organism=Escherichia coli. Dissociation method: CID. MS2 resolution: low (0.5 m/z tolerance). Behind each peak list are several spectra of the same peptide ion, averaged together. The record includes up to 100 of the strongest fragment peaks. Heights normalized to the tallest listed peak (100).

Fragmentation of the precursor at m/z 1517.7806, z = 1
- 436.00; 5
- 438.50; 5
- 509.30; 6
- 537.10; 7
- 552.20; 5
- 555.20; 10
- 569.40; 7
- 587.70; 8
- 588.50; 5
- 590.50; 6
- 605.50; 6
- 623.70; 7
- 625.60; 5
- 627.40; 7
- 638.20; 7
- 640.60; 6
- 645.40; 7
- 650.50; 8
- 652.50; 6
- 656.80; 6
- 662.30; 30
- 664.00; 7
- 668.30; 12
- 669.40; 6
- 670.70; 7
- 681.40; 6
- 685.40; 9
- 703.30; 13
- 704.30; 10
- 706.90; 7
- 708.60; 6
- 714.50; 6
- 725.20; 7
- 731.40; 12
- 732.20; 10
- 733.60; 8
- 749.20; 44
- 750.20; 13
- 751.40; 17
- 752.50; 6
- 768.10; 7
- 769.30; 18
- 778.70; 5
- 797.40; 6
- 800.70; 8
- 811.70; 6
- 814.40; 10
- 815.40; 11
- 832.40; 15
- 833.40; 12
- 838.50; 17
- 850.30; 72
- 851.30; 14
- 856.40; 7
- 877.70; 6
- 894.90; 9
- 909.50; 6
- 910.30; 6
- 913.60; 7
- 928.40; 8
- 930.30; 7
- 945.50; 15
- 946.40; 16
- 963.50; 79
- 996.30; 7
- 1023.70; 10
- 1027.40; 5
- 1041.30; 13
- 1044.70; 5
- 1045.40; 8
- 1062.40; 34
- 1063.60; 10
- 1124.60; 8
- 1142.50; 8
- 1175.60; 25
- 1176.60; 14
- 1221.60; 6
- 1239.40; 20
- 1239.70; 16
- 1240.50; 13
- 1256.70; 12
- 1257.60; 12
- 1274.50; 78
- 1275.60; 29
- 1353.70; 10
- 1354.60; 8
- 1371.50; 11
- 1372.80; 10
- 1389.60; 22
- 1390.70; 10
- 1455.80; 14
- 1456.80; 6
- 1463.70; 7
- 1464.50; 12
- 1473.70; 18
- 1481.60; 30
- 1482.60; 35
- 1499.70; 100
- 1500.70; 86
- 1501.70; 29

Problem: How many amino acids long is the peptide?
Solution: 15 residues long.

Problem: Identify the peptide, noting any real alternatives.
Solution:
1) GADVLVLTSGQTDNK	0.99

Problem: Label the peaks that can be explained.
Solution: 555.20 = b6, 662.30 = y6, 668.30 = b7, 669.40 = b7 13C, 749.20 = y7, 750.20 = y7 13C, 751.40 = b8-H2O, 752.50 = b8-H2O 13C, 769.30 = b8, 850.30 = y8, 851.30 = y8 13C, 963.50 = y9, 1062.40 = y10, 1063.60 = y10 13C, 1142.50 = b12, 1175.60 = y11, 1176.60 = y11 13C, 1274.50 = y12, 1275.60 = y12 13C, 1371.50 = b14, 1389.60 = y13, 1390.70 = y13 13C, 1499.70 = precursor-H2O